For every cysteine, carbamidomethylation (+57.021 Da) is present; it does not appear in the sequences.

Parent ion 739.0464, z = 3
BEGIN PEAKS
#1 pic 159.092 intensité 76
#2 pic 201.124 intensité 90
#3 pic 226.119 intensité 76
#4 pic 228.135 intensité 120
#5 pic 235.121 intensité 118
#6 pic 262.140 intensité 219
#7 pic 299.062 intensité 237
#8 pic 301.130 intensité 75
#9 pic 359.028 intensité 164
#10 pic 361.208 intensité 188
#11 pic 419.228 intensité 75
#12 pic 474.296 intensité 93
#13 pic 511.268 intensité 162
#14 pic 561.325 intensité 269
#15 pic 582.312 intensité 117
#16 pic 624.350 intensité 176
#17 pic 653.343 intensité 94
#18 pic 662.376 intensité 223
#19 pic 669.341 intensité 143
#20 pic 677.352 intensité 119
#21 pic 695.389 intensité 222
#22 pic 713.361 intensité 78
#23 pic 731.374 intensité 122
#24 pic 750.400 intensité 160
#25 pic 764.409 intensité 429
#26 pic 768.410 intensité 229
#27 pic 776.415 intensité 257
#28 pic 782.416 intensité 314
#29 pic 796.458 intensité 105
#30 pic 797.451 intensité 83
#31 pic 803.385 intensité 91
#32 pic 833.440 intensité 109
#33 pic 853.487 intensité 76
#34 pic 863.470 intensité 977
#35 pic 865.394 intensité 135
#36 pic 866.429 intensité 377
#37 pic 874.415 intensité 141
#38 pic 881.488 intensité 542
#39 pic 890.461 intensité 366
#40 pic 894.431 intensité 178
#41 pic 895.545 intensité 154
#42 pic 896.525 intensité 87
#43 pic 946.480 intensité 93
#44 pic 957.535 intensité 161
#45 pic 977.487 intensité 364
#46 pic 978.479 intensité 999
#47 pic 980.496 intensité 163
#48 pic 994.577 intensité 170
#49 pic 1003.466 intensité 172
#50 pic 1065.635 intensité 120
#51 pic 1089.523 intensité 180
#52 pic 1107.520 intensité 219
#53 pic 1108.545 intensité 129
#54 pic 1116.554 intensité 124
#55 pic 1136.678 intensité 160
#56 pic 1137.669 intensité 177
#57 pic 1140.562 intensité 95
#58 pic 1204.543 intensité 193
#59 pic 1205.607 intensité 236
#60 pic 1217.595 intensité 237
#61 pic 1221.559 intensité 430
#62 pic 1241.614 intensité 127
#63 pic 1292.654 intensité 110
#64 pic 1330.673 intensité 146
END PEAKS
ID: LPHYLASVLNEDSNTSLVDK
Confidence: very high, 99%
Modified residues: none | Formula: C97H155N25O34 | Species: Candida albicans
Interpreted peaks:
m/z 201.124: int SL
m/z 228.135: int LN
m/z 235.121: int PH
m/z 262.140: y2
m/z 301.130: int HY
m/z 361.208: y3
m/z 474.296: y4
m/z 511.268: b4
m/z 561.325: y5
m/z 624.350: b5
m/z 662.376: y6
m/z 669.341: int PHYLAS
m/z 695.389: b6
m/z 764.409: b7-H2O
m/z 776.415: y7
m/z 782.416: b7
m/z 863.470: b8-H2O
m/z 881.488: b8
m/z 978.479: y9
m/z 994.577: b9
m/z 1107.520: y10
m/z 1204.543: y11-NH3
m/z 1221.559: y11
Probably co-isolated: KLVGPTAEVIGAVSGGVDSTVGAK/3 at m/z 738.08, with y7 677.352, b8 796.458, y9 833.440, y10 890.461, y11 977.487, b11 1065.635

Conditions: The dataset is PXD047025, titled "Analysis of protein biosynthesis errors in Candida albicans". The sample was sourced from Candida albicans. The digestion used trypsin. MS/MS acquired on Q Exactive.